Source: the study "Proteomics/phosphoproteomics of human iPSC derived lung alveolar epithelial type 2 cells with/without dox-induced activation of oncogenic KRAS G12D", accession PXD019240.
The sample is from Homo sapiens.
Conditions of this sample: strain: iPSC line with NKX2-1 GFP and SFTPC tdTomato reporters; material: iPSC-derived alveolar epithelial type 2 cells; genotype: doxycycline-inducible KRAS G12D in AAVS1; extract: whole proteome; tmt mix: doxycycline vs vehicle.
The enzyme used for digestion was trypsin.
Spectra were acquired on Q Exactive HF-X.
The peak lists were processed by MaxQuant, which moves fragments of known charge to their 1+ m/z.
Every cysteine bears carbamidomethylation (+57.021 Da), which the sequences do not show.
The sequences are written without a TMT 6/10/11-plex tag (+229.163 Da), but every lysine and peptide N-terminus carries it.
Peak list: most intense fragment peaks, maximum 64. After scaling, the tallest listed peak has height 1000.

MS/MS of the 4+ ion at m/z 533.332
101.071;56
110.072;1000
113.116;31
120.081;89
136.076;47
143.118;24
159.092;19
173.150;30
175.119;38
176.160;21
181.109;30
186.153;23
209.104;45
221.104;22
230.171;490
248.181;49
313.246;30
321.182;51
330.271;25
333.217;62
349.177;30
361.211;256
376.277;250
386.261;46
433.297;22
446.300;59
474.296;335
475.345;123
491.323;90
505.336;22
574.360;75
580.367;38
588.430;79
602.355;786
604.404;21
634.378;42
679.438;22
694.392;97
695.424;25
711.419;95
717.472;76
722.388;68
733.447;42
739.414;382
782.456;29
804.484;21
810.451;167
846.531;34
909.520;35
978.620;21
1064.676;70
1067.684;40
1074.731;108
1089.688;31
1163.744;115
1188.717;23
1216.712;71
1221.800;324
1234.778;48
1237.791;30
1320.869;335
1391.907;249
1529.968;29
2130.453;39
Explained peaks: 376.277: y1 +K | 475.345: y2 +V | 588.430: y3 +L | 717.472: y4 +E | 1074.731: y5 +K | 1221.800: y6 +F | 1320.869: y7 +V | 1391.907: y8 +A | 361.211: b1 +M | 474.296: b2 +I | 602.355: b3 +Q | 739.414: b4 +H | 810.451: b5 +A | 909.520: b6 +V | 722.388: b4-NH3 | 333.217: a1 | 446.300: a2 | 574.360: a3 | 711.419: a4 | 782.456: a5 | 181.109: internal HA-CO | 209.104: internal HA | 505.336: internal FK | 604.404: internal VFK | 634.378: internal FKE | 733.447: internal VFKE | 101.071: imm Q | 110.072: imm H | 120.081: imm F | 230.171: whole tag
Sequence: MIQHAVFKELVK - 0.99
Mods: only the fixed ones
Formula: C91[13C]12H171N20[15N]3O22S
Theoretical neutral mass: 2129.3003 Da
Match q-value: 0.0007
Order not fixed by the main ion series: none